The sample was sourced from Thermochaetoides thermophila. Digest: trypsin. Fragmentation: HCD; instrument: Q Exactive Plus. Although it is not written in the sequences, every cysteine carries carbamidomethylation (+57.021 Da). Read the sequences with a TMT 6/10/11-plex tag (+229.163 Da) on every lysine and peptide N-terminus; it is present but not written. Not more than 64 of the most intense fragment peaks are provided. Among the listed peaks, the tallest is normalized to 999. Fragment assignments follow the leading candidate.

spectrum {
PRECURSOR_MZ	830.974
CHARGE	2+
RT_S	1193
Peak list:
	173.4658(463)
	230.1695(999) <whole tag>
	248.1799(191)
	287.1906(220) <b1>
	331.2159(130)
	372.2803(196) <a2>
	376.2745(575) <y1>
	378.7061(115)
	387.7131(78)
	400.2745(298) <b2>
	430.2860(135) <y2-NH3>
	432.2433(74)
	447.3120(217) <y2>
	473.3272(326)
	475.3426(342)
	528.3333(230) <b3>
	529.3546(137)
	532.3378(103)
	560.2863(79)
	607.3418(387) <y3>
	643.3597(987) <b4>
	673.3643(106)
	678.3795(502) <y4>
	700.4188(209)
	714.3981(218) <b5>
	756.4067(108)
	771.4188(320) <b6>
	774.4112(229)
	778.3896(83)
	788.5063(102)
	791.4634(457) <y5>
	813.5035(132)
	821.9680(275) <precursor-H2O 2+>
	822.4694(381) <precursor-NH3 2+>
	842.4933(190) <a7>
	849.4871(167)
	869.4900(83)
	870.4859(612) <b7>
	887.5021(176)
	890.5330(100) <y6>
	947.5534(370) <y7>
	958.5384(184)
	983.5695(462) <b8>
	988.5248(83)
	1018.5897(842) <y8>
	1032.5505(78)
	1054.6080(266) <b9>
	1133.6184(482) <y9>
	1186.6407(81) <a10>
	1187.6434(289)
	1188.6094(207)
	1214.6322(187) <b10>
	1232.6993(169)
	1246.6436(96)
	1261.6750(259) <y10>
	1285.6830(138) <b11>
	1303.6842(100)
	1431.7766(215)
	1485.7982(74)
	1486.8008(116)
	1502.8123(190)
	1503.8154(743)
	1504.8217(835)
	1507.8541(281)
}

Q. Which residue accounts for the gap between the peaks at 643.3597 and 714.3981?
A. Here the gap is 71.0384, a match for alanine (A) with its residue mass of 71.0371.

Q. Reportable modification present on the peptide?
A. No modification to report.

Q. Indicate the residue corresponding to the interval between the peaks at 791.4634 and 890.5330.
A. The observed gap, 99.0696, agrees with the residue mass of valine (V), 99.0684.

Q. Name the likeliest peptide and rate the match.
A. GIQDAGVIACAK (confidence 99%)

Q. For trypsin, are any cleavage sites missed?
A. No, none.

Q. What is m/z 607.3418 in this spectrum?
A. That's y3 at m/z 607.3418, in other words the last 3 residues (CAK), charge 1+.

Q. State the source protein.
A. Beta-glucosidase cel3A (CTHT_0022080, G0S404, Chaetomium thermophilum), residues 153 to 164.